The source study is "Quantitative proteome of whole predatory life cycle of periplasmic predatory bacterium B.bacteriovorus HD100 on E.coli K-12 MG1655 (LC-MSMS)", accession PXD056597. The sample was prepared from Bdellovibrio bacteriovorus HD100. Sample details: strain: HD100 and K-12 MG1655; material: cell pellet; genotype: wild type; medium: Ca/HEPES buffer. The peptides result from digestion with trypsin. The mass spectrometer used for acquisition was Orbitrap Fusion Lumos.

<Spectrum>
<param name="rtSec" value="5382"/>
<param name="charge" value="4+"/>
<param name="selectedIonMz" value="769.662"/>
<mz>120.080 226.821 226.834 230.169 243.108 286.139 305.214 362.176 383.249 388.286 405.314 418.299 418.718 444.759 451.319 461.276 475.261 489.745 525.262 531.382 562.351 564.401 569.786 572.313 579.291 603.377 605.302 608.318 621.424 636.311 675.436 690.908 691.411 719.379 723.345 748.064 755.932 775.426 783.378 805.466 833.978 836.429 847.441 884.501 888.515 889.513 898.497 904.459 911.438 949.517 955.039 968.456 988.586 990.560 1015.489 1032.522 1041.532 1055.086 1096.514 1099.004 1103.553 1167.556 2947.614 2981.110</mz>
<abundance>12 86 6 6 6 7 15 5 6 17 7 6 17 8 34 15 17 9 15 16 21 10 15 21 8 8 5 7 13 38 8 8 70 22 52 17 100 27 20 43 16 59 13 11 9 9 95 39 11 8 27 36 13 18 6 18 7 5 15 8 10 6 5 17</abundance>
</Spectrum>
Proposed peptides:
1. [+304.2071]-STDDLLK[+304.2071]EVGELAQGGAFGSIM[+15.9949]GR 0.99
Modifications: a TMTpro tag on the N-terminus, a TMTpro tag on K7 and oxidation on M22
Intensity explained: 64%
Cleavages seen: 16 of 23
Species: Bdellovibrio bacteriovorus
Residues the ladder does not order: S1-D3, G16-A17, S20-R24
Ion assignments: b8++ (755.932), b11++ (898.497), b7++ (691.411), b5 (836.429), b4 (723.345), b9++ (805.466), y10-CH4SO (904.459), y6 (636.311), y10 (968.456), b12++ (955.039), y7-CH4SO (719.379), int K[+304.2071]E (562.351), y6-CH4SO (572.313), y7 (783.378), y11-CH4SO (1032.522), b13++ (990.560), b10++ (833.978), whole tag (305.214), y11 (1096.514), y9-CH4SO (847.441), Imm-F (120.080), y9 (911.438), y12-CH4SO (1103.553), int LK[+304.2071]E (675.436), y5 (579.291), b6 (949.517), int EVG (286.139), b3 (608.318), y12 (1167.556), int QGG (243.108)